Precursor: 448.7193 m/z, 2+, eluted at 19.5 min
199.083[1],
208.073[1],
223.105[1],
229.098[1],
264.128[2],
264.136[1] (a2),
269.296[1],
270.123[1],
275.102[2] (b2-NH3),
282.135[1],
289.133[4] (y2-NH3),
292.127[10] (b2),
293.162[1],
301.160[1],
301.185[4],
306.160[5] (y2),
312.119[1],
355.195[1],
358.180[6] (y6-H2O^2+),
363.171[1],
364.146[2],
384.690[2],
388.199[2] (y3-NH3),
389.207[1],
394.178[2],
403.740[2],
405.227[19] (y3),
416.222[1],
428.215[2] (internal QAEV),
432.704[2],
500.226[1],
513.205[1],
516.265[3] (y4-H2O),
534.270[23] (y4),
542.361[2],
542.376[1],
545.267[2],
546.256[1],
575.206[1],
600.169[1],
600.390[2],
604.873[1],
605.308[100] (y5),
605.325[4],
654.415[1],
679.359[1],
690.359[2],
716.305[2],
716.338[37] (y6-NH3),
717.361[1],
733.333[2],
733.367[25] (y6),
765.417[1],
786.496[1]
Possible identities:
1. YQAEVMR: 0.99
Modified residues: none
Share of listed intensity explained: 80%
Source protein: Peptidyl-tRNA hydrolase (pth, B8GZU8)
Protein's organism: Caulobacter vibrioides

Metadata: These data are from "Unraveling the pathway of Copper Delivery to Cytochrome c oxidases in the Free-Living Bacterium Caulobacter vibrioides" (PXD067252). Species: Caulobacter vibrioides NA1000. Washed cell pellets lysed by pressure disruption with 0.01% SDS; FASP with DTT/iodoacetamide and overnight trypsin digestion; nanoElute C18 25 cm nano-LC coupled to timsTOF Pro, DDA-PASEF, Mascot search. Conditions of this sample: strain: NA1000; material: whole cells. Proteolysis was carried out with trypsin. The data come from timsTOF Pro.